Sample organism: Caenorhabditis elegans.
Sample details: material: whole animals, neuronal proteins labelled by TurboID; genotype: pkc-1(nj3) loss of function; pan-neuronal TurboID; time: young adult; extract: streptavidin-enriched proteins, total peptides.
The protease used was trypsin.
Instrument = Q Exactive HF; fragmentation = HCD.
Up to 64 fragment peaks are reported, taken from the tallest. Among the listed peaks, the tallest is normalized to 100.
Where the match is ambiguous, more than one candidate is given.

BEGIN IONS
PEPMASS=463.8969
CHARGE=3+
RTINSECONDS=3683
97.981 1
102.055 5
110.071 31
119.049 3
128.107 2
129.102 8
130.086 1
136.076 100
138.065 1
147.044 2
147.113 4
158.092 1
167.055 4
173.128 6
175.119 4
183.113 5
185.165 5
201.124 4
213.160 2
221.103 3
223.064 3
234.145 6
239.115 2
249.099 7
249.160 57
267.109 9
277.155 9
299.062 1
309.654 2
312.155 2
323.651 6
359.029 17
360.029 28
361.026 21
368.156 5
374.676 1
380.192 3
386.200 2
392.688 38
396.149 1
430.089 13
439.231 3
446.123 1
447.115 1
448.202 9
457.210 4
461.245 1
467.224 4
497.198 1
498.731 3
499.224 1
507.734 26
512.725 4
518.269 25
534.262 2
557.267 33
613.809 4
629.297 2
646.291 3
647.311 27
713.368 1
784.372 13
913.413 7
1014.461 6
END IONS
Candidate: YIVTEHEGSQAR
Conf.: confident, 99%
Alternative assignments: none
Mods: none | Chemical formula: C59H92N18O21 | Calculated mass: 1388.6684 Da | Protein match: Protein transport protein SEC23 (sec-23, Q9U2Z1) | Position in protein: 763-774 | Organism: Caenorhabditis elegans
Matched peaks: 175.119 y_1, 461.245 y_4, 518.269 y_5, 647.311 y_6, 784.372 y_7, 392.688 y_7(2+), 913.413 y_8, 457.210 y_8(2+), 1014.461 y_9, 507.734 y_9(2+), 557.267 y_10(2+), 613.809 y_11(2+), 277.155 b_2, 158.092 y_1-NH3, 629.297 y_6-H2O, 448.202 y_8-H2O(2+), 498.731 y_9-H2O(2+), 499.224 y_9-NH3(2+), 249.160 a_2, 173.128 internal VT-CO, 183.113 internal VT-H2O, 185.165 internal IV-CO, 201.124 internal VT, 213.160 internal IV, 239.115 internal EH-CO, 249.099 internal EH-H2O, 267.109 internal EH, 368.156 internal TEH, 396.149 internal EHE, 467.224 internal VTEH, 497.198 internal TEHE, 102.055 immonium E, 110.071 immonium H, 136.076 immonium Y